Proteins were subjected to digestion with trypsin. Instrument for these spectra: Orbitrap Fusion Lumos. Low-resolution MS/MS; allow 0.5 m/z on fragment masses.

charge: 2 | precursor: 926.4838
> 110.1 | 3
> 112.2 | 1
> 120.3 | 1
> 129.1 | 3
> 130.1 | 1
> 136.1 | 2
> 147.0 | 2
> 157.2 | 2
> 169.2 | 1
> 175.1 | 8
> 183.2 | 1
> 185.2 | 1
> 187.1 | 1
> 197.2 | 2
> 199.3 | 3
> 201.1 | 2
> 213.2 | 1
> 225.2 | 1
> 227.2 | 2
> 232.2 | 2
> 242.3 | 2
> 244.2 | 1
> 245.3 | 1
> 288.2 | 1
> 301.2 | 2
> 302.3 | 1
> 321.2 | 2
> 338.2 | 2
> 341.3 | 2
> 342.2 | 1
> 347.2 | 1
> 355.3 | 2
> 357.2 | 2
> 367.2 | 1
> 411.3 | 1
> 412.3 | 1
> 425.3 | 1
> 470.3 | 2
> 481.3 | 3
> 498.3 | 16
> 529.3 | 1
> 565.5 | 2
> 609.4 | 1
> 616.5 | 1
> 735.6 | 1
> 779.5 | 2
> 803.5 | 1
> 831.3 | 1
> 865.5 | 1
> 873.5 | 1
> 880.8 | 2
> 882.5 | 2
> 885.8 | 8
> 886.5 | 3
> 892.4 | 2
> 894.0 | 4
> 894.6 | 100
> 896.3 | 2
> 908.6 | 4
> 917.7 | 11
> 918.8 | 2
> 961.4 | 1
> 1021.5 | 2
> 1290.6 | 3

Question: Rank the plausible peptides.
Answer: RLIDM(ox)GEEIGLATVYR
P(correct): 0.99

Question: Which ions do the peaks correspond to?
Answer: 175.1 y1, 498.3 b4, 321.2 y2-NH3, 481.3 b4-NH3, 129.1 a1, 355.3 a3, 470.3 a4, 917.7 precursor-H2O^2, 136.1 Y immonium

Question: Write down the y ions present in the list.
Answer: y1.

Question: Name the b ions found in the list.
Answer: b4.

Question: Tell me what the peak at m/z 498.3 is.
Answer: m/z 498.3: b4, the first 4 residues (RLID), charge 1+.